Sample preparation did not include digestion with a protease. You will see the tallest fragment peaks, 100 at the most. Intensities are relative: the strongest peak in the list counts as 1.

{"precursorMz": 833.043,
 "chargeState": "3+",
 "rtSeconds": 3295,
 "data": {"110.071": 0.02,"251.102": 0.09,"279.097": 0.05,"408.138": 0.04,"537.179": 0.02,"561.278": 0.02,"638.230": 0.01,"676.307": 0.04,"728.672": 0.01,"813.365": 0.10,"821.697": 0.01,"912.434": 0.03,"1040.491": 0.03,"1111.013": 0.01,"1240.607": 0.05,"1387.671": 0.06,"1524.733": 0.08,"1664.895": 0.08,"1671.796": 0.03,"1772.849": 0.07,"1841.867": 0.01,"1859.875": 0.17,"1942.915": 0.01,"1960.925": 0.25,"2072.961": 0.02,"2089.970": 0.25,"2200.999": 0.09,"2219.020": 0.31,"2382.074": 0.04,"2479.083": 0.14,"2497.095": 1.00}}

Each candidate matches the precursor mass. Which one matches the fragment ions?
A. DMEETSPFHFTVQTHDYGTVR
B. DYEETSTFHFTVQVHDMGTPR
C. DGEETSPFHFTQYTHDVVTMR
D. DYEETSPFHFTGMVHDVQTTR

Option B. Counting the matched b and y ions gives 1 for A, 19 for B, 2 for C and 10 for D.

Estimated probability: 99%
Fragment matches:
  2497.095 precursor
  2219.020 y19
  2089.970 y18
  1960.925 y17
  1859.875 y16
  813.365 y7
  251.102 a2
  2200.999 y19-H2O
  1524.733 y13
  1772.849 y15
  1387.671 y12
  279.097 b2
  1240.607 y11
  676.307 y6
  408.138 b3
  2382.074 y20
  1671.796 y14
  1040.491 y9
  912.434 y8
  561.278 y5
  110.071 Imm-H
  537.179 b4
  1841.867 y16-H2O
  638.230 b5
  1942.915 y17-H2O